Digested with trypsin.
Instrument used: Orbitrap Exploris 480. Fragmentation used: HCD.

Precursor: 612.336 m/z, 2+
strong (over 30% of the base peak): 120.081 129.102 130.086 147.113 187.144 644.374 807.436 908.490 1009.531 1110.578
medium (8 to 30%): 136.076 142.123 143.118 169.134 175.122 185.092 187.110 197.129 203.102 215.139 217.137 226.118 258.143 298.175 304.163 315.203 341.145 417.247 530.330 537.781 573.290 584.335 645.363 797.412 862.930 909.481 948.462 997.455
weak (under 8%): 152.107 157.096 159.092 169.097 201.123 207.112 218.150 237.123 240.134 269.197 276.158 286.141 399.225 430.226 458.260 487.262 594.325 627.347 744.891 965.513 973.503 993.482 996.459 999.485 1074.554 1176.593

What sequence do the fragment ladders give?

Precursor: m/z 612.336; charge: 2+; neutral mass: 1222.657 Da.

Series: y; read from: C-terminus; start: water plus a proton (19.018):
y1 175.122: +156.104 = R
y2 304.163: +129.041 = E
y3 417.247: +113.084 = L/I
y4 530.330: +113.083 = L/I
y5 644.374: +114.044 = N
y7 908.490: +264.116 = a gap that fits T + Y (order open)
y8 1009.531: +101.041 = T
y9 1110.578: +101.047 = T
Remaining mass between the last y ion and MH+: 113.09 = L/I

The b ions, taken from the N-terminus, build up from a proton (1.007):
b2 215.139: +214.132 = a gap that fits L/I + T (order open)
b ion 807.436: +592.297 = a gap that this step does not resolve
Remaining mass between the last b ion and MH+ - H2O: 398.22 = a gap that this step does not resolve

What the steps support is LTT<264.116>NLLER; they leave the rest open. Each L may be isoleucine.

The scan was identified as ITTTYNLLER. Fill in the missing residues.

264.116 = TY (calculated 264.111)
Peptide mass: 1222.656 Da (calculated).

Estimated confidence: almost certain
Annotation:
ion	m/z
y8	1009.531
a2	187.144
b7	807.436
y7	908.490
y9	1110.578
y5	644.374
y1	175.122
b2	215.139
y4	530.330
b2-18	197.129
imm Y	136.076
internal TT-18	185.092
y3	417.247
internal TT	203.102
b3-18	298.175
y2	304.163
b4-18	399.225
y5-17	627.347